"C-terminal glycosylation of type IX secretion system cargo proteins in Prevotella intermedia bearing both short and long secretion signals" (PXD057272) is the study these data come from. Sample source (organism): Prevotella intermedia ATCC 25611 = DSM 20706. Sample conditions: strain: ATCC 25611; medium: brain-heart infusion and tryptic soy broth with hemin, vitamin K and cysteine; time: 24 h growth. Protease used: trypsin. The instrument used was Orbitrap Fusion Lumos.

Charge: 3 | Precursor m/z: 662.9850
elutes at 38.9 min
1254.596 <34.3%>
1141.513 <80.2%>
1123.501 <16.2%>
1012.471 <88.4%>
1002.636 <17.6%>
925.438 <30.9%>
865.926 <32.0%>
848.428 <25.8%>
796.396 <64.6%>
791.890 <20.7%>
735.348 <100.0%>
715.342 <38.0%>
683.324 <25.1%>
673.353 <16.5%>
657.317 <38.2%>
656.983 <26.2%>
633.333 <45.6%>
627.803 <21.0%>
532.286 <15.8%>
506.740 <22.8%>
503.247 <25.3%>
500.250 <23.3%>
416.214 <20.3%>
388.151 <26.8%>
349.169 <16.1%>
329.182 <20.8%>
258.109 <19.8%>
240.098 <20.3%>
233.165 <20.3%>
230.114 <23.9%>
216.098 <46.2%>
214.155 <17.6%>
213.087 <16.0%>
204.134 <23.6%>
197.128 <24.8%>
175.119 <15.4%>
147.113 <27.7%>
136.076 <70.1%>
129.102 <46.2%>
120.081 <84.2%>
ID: QEFLSQIESEYTNRDK [high]
Mods: none | Monoisotopic mass: 1985.9330 Da | Mass error: +0.1 ppm | Explained intensity: 80% | Precursor neutral mass: 1985.933 Da | Order not shown by the fragments: Q1-E2, S5-Q6, N13-D15
Peak identities: 147.113 = y1 +K; 532.286 = y4 +NRD; 633.333 = y5 +T; 796.396 = y6 +Y; 925.438 = y7 +E; 1012.471 = y8 +S; 506.740 = y8^2; 1141.513 = y9 +E; 1254.596 = y10 +I; 627.803 = y10^2; 735.348 = y12^2 +SQ; 791.890 = y13^2 +L; 258.109 = b2 +QE; 129.102 = y1-H2O; 1123.501 = y9-H2O; 683.324 = y11-NH3^2; 240.098 = b2-H2O; 388.151 = b3-NH3; 500.250 = b4-H2O; 715.342 = b6-H2O; 230.114 = a2; 656.983 = parent-H2O^3; 216.098 = internal SQ; 329.182 = internal LSQ; 120.081 = imm(F); 136.076 = imm(Y); 657.317 = parent-H2O^3 iso1